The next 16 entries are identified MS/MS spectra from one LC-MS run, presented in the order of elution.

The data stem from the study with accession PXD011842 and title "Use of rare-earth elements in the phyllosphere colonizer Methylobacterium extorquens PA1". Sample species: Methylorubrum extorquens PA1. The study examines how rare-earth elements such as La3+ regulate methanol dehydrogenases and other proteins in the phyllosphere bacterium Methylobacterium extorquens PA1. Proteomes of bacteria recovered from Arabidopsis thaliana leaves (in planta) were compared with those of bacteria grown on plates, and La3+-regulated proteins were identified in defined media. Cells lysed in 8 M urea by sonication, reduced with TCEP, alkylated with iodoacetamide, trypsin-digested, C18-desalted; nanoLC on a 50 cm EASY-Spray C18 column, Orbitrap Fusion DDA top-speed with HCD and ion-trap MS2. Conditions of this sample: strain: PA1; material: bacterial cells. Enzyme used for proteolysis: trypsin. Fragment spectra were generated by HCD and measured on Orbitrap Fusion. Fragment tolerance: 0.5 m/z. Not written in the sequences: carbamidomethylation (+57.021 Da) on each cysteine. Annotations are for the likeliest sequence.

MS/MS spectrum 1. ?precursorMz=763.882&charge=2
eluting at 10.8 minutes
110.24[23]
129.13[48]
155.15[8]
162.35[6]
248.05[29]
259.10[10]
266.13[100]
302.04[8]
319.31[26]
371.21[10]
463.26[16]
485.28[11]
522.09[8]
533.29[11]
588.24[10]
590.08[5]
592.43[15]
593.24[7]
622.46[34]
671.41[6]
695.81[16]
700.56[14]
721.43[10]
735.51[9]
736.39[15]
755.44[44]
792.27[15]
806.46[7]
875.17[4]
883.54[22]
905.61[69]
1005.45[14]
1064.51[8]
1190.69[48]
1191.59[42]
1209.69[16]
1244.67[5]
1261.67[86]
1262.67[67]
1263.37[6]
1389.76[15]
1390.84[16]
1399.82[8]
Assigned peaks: 463.26 (y5) | 592.43 (y6 +E) | 721.43 (y7 +E) | 792.27 (y8 +A) | 905.61 (y9 +I) | 1190.69 (y12 +GEV) | 1261.67 (y13 +A) | 1389.76 (y14 +K) | 695.81 (y14²⁺) | 266.13 (b2 +HK) | 622.46 (b6) | 735.51 (b7 +I) | 806.46 (b8 +A) | 1064.51 (b10 +EE) | 1244.67 (y13-NH3) | 319.31 (y3 or b3-H2O) | 593.24 (y6 isotope) | 1191.59 (y12 isotope) | 1262.67 (y13 isotope)
Possible sequences:
1) HKAGEVIAEEGSSGR [99%]
Bond coverage: 8 of 14

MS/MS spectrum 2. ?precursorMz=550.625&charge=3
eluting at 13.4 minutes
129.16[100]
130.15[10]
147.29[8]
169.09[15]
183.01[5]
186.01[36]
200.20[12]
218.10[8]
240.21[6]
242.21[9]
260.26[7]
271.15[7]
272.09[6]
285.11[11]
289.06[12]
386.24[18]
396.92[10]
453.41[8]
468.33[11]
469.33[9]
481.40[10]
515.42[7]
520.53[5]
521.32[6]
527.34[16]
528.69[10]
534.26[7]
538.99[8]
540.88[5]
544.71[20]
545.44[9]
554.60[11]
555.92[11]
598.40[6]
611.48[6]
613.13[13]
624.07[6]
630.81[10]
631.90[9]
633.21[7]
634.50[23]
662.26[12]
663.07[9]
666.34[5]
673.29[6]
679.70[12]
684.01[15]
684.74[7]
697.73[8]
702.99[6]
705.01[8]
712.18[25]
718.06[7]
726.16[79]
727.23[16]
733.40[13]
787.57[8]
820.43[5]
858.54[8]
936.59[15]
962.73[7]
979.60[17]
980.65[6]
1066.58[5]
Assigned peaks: 147.29 (y1 +K) | 218.10 (y2 +A) | 289.06 (y3 +A) | 386.24 (y4 +P) | 787.57 (y8) | 858.54 (y9 +A) | 555.92 (y11²⁺ +DH) | 662.26 (y13²⁺ +LV) | 726.16 (y15²⁺ +GA) | 200.20 (b2 +AK) | 396.92 (b8²⁺) | 240.21 (b3-NH3) | 129.16 (y1-H2O or b3²⁺) | 527.34 (y6-NH3 or y16³⁺)
Possible sequences:
1) AKGALVDHAENGTPAAK [98%]
Bond coverage: 9 of 16

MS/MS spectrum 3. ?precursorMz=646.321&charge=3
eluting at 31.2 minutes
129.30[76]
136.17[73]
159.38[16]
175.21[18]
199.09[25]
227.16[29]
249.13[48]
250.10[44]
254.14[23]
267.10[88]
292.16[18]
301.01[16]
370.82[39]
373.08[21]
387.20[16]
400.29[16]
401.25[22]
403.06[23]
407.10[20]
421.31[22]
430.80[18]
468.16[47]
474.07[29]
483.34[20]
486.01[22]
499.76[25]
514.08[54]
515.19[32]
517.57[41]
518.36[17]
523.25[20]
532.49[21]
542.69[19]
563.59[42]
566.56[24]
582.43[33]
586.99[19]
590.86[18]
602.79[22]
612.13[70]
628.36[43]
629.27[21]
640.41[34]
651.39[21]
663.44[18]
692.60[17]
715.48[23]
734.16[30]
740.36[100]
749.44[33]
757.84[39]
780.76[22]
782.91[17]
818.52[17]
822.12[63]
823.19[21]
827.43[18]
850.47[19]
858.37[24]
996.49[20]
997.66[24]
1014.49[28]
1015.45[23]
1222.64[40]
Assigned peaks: 175.21 (y1 +R) | 514.08 (y4 +PLE) | 740.36 (y6 +PE) | 370.82 (y6²⁺) | 1222.64 (y11) | 612.13 (y11²⁺) | 757.84 (y13²⁺ +EY) | 822.12 (y14²⁺ +K) | 715.48 (b5) | 267.10 (a2) | 400.29 (y3-NH3 or b10³⁺) | 563.59 (y10²⁺ or b9²⁺) | 602.79 (y15³⁺ or y11-H2O²⁺) | 997.66 (y9 or b8) | 640.41 (precursor-H2O³⁺) | 136.17 (imm. Y)
Possible sequences:
1) MYKEYPKGEAPEPLER [99%]
Bond coverage: 6 of 15

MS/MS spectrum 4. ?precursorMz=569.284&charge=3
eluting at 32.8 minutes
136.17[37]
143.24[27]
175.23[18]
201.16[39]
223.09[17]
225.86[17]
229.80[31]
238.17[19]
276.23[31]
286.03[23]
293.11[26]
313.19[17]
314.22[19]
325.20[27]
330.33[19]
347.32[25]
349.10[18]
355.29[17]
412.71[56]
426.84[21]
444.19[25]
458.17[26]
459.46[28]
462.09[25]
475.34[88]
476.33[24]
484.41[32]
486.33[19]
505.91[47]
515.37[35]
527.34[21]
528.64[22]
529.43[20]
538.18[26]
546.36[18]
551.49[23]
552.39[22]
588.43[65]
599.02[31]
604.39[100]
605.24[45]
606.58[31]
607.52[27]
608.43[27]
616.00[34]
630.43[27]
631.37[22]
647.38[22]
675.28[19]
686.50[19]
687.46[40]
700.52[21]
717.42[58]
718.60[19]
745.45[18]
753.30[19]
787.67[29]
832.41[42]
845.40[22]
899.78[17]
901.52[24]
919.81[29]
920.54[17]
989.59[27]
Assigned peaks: 175.23 (y1 +R) | 276.23 (y2 +T) | 347.32 (y3 +A) | 475.34 (y4 +Q) | 238.17 (y4²⁺) | 604.39 (y5 +E) | 717.42 (y6 +I) | 832.41 (y7 +D) | 989.59 (b10) | 901.52 (y8-H2O) | 486.33 (b10-H2O²⁺) | 330.33 (b7²⁺ or y3-NH3) | 588.43 (y11²⁺ or b6) | 476.33 (y4 isotope) | 605.24 (y5 isotope) | 718.60 (y6 isotope)
Possible sequences:
1) DKVTSGAQSDIEQATR [99%]
Bond coverage: 7 of 15

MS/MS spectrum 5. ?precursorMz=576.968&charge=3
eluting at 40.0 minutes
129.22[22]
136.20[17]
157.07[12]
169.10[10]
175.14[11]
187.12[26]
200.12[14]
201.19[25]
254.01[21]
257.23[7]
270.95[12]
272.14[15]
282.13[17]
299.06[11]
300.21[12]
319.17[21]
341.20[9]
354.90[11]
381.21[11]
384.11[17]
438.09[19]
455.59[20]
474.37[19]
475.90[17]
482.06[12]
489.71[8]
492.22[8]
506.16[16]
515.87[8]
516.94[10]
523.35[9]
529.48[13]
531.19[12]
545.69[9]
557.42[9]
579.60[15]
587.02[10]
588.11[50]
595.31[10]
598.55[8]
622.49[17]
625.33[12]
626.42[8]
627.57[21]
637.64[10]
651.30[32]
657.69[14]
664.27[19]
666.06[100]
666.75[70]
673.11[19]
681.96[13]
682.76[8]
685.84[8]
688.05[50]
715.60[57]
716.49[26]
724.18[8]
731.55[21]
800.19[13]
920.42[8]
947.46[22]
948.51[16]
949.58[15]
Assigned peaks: 175.14 (y1 +R) | 947.46 (y9) | 474.37 (y9²⁺) | 588.11 (y11²⁺ +NI) | 637.64 (y12²⁺ +V) | 666.06 (y13²⁺ +G) | 715.60 (y14²⁺ +V) | 187.12 (b2 +EG) | 300.21 (b3 +I) | 157.07 (y1-H2O) | 169.10 (b2-H2O) | 282.13 (b3-H2O) | 381.21 (b4-H2O) | 651.30 (b7-H2O) | 272.14 (a3 or y2-H2O) | 948.51 (y9 isotope)
Possible sequences:
1) EGIVGVNIGANKESADR [99%]
Bond coverage: 7 of 16

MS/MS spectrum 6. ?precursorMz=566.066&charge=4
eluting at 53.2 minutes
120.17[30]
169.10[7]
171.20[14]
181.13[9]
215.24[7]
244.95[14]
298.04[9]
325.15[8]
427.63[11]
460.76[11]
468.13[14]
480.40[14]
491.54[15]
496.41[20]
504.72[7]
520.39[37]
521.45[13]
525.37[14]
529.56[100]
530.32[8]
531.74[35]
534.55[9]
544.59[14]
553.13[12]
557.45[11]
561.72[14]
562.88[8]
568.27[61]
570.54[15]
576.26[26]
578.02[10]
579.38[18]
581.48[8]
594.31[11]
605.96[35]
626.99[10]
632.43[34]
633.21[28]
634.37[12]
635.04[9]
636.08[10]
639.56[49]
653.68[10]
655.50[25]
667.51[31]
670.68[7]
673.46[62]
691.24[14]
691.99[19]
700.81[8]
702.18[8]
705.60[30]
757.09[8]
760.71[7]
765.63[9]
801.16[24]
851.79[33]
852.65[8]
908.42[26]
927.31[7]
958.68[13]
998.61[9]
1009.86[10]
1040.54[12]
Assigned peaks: 579.38 (y5) | 576.26 (y10²⁺) | 632.43 (y11²⁺ +L) | 700.81 (y12²⁺ +H) | 765.63 (y13²⁺ +E) | 801.16 (y14²⁺ +A) | 534.55 (y14³⁺) | 851.79 (y15²⁺ +T) | 568.27 (y15³⁺) | 908.42 (y16²⁺ +L) | 605.96 (y16³⁺) | 958.68 (y17²⁺ +T) | 639.56 (y17³⁺) | 673.46 (y18³⁺ +T) | 705.60 (y19³⁺ +P) | 244.95 (b2 +FP) | 998.61 (b9) | 594.31 (b16³⁺) | 120.17 (imm. F)
Possible sequences:
1) FPTTLTAEHLNTVTRPLPPR [99%]
Bond coverage: 12 of 19

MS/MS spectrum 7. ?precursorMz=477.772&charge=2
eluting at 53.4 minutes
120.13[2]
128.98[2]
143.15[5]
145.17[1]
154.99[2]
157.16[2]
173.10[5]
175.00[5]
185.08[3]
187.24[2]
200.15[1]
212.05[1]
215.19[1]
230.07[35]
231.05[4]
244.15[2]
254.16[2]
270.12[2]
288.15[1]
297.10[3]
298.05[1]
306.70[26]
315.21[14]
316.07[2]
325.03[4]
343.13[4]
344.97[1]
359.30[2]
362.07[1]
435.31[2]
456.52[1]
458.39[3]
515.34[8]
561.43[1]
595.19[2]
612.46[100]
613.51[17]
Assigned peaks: 175.00 (y1 +R) | 359.30 (y3 +AI) | 458.39 (y4 +V) | 515.34 (y5 +G) | 612.46 (y6 +P) | 306.70 (y6²⁺) | 173.10 (b2 +DG) | 230.07 (b3 +G) | 343.13 (b4 +I) | 157.16 (y1-H2O) | 154.99 (b2-H2O) | 315.21 (a4) | 613.51 (y6 isotope)
Possible sequences:
1) DGGIPGVAIR [99%]
Bond coverage: 7 of 9

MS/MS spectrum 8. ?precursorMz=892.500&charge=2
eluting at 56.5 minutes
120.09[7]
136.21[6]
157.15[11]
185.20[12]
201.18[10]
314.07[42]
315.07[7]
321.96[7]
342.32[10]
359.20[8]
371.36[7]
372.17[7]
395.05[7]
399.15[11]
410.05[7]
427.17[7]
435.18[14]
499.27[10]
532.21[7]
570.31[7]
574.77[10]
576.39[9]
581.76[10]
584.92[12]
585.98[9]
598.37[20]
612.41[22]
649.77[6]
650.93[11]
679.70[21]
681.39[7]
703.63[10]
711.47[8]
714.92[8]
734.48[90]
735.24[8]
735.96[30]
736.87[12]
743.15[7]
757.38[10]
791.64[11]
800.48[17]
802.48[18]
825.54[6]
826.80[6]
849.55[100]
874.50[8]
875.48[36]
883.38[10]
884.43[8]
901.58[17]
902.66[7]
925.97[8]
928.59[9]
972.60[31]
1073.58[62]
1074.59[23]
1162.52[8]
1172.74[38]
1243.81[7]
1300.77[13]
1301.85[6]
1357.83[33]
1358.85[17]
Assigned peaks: 802.48 (y7) | 901.58 (y8 +V) | 972.60 (y9 +A) | 1073.58 (y10 +T) | 1172.74 (y11 +V) | 1243.81 (y12 +A) | 1300.77 (y13 +G) | 650.93 (y13²⁺) | 1357.83 (y14 +G) | 679.70 (y14²⁺) | 735.96 (y15²⁺ +I) | 800.48 (y16²⁺ +E) | 185.20 (b2 +IA) | 314.07 (b3 +E) | 427.17 (b4 +I) | 612.41 (b7 +GGA) | 711.47 (b8 +V) | 791.64 (y16-H2O²⁺) | 157.15 (a2 or y1-H2O) | 902.66 (y8 isotope) | 1074.59 (y10 isotope) | 1301.85 (y13 isotope) | 1358.85 (y14 isotope)
Possible sequences:
1) IAEIGGAVTAVEAGELKR [99%]
Bond coverage: 10 of 17

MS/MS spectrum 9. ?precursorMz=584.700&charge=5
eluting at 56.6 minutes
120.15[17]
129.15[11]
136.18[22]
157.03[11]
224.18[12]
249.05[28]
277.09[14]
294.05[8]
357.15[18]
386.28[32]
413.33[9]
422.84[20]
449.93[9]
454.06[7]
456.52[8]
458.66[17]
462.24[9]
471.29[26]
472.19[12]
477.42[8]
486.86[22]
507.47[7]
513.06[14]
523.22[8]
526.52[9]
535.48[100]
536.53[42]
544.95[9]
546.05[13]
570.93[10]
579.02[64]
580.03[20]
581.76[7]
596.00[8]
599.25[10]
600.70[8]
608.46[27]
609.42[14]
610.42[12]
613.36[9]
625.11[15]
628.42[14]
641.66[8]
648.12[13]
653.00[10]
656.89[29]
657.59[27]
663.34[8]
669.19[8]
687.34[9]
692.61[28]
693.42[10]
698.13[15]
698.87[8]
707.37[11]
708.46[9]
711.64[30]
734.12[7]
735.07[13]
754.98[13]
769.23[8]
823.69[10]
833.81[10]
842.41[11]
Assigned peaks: 471.29 (y4) | 608.46 (y5 +H) | 707.37 (y6 +V) | 579.02 (y11²⁺) | 692.61 (y14²⁺ +AGV) | 277.09 (b2 +LY) | 698.13 (b12²⁺) | 769.23 (b14²⁺ +AA) | 535.48 (b4 or y10²⁺) | 120.15 (imm. F) | 136.18 (imm. Y) | 609.42 (y5 isotope)
Possible sequences:
1) LYEEAMRPGSLFAAAGVSPGAHVHPQAR [99%]
Bond coverage: 7 of 27

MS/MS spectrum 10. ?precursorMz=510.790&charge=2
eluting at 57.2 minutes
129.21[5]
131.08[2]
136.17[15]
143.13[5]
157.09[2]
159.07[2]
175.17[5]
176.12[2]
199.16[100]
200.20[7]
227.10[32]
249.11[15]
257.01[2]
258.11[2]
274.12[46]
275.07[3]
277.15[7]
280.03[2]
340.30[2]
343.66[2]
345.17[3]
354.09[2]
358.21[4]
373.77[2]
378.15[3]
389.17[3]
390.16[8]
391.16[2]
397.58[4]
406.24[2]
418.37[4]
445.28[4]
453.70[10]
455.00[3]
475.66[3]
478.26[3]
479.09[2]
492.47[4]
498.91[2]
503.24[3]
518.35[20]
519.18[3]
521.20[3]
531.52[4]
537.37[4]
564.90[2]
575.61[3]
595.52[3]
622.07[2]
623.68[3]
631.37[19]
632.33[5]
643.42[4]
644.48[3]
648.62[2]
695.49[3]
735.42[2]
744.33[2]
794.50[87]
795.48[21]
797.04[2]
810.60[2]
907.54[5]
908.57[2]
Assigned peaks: 175.17 (y1 +R) | 274.12 (y2 +V) | 389.17 (y3 +D) | 518.35 (y4 +E) | 631.37 (y5 +L) | 794.50 (y6 +Y) | 907.54 (y7 +I) | 227.10 (b2 +LI) | 390.16 (b3 +Y) | 503.24 (b4 +L) | 157.09 (y1-H2O) | 199.16 (a2) | 136.17 (imm. Y) | 391.16 (b3 isotope) | 519.18 (y4 isotope) | 795.48 (y6 isotope) | 908.57 (y7 isotope)
Possible sequences:
1) LIYLEDVR [99%]
Bond coverage: 7 of 7

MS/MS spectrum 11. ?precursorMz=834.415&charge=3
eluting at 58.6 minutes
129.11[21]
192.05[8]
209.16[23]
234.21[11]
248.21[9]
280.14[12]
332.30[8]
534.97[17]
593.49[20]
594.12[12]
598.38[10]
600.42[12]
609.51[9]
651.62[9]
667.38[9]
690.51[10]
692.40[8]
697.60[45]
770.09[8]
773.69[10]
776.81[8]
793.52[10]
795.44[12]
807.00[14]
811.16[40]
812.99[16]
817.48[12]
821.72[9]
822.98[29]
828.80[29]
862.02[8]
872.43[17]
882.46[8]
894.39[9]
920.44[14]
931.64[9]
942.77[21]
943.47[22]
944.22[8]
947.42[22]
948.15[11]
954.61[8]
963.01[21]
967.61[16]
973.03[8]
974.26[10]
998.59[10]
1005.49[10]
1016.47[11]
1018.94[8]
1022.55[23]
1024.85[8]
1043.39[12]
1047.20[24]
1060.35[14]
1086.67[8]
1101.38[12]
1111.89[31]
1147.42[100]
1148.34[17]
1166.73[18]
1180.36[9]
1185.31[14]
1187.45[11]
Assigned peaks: 697.60 (y12²⁺) | 862.02 (y15²⁺ +TID) | 947.42 (y17²⁺ +GL) | 1047.20 (y19²⁺ +AE) | 1111.89 (y20²⁺ +E) | 1147.42 (y21²⁺ +A) | 209.16 (b2 +AH) | 280.14 (b3 +A) | 943.47 (b17²⁺) | 1043.39 (b19²⁺ +EA) | 598.38 (y6-H2O) | 811.16 (y22³⁺ or y14²⁺) | 828.80 (precursor-H2O³⁺)
Possible sequences:
1) AHAEAEGLTIDYRDETIEAVAAR [90%]
Bond coverage: 8 of 22

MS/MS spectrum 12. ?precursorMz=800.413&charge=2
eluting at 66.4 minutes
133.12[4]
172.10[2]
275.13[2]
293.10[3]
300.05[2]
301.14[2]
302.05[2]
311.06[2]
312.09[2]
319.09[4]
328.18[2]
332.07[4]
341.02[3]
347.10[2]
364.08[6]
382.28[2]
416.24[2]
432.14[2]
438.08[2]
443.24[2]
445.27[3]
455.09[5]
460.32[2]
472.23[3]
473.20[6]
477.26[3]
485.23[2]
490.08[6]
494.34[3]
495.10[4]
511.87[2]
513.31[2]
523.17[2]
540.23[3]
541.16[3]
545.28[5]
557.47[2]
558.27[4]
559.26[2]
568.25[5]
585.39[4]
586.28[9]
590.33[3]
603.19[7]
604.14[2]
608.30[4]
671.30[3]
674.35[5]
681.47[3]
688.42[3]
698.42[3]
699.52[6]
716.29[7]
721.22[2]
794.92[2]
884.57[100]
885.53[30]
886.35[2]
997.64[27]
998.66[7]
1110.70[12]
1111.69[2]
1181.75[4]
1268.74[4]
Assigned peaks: 416.24 (y3 +QIR) | 545.28 (y4 +E) | 674.35 (y5 +E) | 884.57 (y7 +PI) | 997.64 (y8 +L) | 1110.70 (y9 +L) | 1181.75 (y10 +A) | 1268.74 (y11 +S) | 172.10 (b2 +GN) | 332.07 (b3 +C) | 490.08 (b5 +SA) | 603.19 (b6 +L) | 716.29 (b7 +L) | 472.23 (b5-H2O) | 473.20 (b5-NH3) | 586.28 (b6-NH3) | 698.42 (b7-H2O) | 688.42 (a7) | 604.14 (b6 isotope) | 885.53 (y7 isotope) | 998.66 (y8 isotope) | 1111.69 (y9 isotope)
Possible sequences:
1) GNCSALLPIEEQIR [99%]
Bond coverage: 9 of 13

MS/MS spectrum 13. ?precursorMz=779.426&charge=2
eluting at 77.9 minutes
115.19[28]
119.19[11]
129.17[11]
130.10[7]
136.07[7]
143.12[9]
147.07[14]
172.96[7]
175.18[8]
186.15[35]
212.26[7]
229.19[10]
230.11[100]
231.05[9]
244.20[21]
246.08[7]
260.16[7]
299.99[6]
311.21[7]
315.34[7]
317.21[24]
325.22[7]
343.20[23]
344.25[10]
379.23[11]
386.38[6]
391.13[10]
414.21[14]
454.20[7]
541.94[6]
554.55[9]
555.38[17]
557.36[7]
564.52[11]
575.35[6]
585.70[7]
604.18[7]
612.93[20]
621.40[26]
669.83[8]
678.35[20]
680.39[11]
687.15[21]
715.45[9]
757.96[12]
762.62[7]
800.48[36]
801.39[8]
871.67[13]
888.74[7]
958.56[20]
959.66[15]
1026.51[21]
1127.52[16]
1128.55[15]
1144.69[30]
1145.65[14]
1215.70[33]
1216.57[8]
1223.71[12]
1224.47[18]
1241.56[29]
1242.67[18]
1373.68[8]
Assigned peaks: 147.07 (y1 +K) | 244.20 (y2 +P) | 391.13 (y3 +F) | 575.35 (y5 +AL) | 800.48 (y7 +PQ) | 958.56 (y9 +SA) | 1144.69 (y10 +W) | 1215.70 (y11 +A) | 230.11 (b2 +TQ) | 343.20 (b3 +I) | 414.21 (b4 +A) | 129.17 (y1-H2O) | 557.36 (y5-H2O) | 1127.52 (y10-NH3) | 212.26 (b2-H2O) | 325.22 (b3-H2O) | 315.34 (a3) | 386.38 (a4) | 1026.51 (a10) | 801.39 (y7 isotope) | 959.66 (y9 isotope) | 1128.55 (y10-NH3 isotope) | 1145.65 (y10 isotope) | 1216.57 (y11 isotope)
Possible sequences:
1) TQIAWSAPQALFPK [99%]
Bond coverage: 9 of 13

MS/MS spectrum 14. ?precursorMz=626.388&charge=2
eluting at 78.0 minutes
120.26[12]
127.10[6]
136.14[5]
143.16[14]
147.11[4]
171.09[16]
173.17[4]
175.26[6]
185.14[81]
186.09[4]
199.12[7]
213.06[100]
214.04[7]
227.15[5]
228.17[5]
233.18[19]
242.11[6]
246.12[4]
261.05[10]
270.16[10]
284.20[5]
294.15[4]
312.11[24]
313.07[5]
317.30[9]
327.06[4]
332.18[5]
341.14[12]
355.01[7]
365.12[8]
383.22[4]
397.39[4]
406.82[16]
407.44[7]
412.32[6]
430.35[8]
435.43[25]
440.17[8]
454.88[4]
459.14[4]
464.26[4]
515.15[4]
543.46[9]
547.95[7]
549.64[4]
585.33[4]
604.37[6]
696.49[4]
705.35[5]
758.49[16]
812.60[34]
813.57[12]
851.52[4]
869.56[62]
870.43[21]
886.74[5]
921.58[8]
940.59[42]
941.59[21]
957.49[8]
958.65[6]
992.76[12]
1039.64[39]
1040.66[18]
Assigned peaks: 147.11 (y1 +K) | 317.30 (y3 +GL) | 430.35 (y4 +L) | 543.46 (y5 +L) | 812.60 (y8 +PGD) | 406.82 (y8²⁺) | 869.56 (y9 +G) | 435.43 (y9²⁺) | 940.59 (y10 +A) | 1039.64 (y11 +V) | 213.06 (b2 +IV) | 383.22 (b4 +VA) | 992.76 (b11) | 851.52 (y9-H2O) | 185.14 (a2) | 284.20 (a3) | 813.57 (y8 isotope) | 870.43 (y9 isotope) | 941.59 (y10 isotope) | 1040.66 (y11 isotope)
Possible sequences:
1) IVVAGPGDLLGLK [99%]
Bond coverage: 9 of 12

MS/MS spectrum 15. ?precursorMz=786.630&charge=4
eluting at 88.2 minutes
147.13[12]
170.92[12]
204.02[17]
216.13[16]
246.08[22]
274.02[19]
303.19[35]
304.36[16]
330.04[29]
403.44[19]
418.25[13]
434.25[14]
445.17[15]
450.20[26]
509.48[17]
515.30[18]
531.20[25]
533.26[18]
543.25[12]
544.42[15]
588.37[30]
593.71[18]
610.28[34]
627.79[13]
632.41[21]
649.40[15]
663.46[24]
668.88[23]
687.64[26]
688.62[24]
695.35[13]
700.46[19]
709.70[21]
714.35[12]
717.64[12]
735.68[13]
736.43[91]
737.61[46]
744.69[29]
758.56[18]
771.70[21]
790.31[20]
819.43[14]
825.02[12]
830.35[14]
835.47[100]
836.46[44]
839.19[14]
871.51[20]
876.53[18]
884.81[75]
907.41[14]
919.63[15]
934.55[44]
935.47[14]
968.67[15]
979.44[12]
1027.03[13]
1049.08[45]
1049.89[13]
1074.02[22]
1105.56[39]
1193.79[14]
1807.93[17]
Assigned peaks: 147.13 (y1 +K) | 204.02 (y2 +G) | 303.19 (y3 +V) | 450.20 (y4 +F) | 649.40 (y6 +QA) | 736.43 (y7 +S) | 835.47 (y8 +V) | 418.25 (y8²⁺) | 934.55 (y9 +V) | 274.02 (b2 +CL) | 884.81 (b16²⁺) | 1049.08 (b19²⁺ +VDD) | 1105.56 (b20²⁺ +L) | 632.41 (y6-NH3) | 543.25 (b5-H2O) | 533.26 (a5) | 246.08 (a2 or b4²⁺) | 737.61 (y7 isotope) | 836.46 (y8 isotope) | 935.47 (y9 isotope)
Possible sequences:
1) CLESAIANAENNHDLDVDDLVVSQAFVGK [90%]
Bond coverage: 11 of 28

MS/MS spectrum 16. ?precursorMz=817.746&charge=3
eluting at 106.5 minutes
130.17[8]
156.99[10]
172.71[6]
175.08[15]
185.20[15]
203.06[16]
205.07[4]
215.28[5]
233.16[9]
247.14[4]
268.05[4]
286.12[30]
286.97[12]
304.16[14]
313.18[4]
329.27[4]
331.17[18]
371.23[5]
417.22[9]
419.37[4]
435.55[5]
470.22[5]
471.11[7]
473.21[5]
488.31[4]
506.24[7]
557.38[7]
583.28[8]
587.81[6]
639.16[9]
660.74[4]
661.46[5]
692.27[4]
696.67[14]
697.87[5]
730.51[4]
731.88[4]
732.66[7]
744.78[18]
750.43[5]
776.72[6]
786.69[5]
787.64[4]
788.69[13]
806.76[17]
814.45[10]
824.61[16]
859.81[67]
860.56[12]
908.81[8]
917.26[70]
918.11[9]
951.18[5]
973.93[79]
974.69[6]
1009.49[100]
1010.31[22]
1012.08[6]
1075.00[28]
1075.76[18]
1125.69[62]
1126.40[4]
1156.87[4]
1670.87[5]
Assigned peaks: 175.08 (y1 +R) | 331.17 (y2 +R) | 660.74 (y11²⁺) | 731.88 (y13²⁺ +AA) | 788.69 (y14²⁺ +L) | 859.81 (y16²⁺ +AA) | 917.26 (y17²⁺ +D) | 973.93 (y18²⁺ +L) | 1009.49 (y19²⁺ +A) | 1075.00 (y20²⁺ +M) | 750.43 (y21³⁺ +T) | 203.06 (b2 +TT) | 304.16 (b3 +T) | 506.24 (b5 +MA) | 156.99 (y1-H2O) | 313.18 (y2-H2O) | 185.20 (b2-H2O) | 286.12 (b3-H2O) | 417.22 (b4-H2O) | 557.38 (b12-H2O²⁺) | 696.67 (b14²⁺ or y12²⁺)
Possible sequences:
1) TTTMALDAALAAFIEEATSPDRR [99%]
Bond coverage: 11 of 22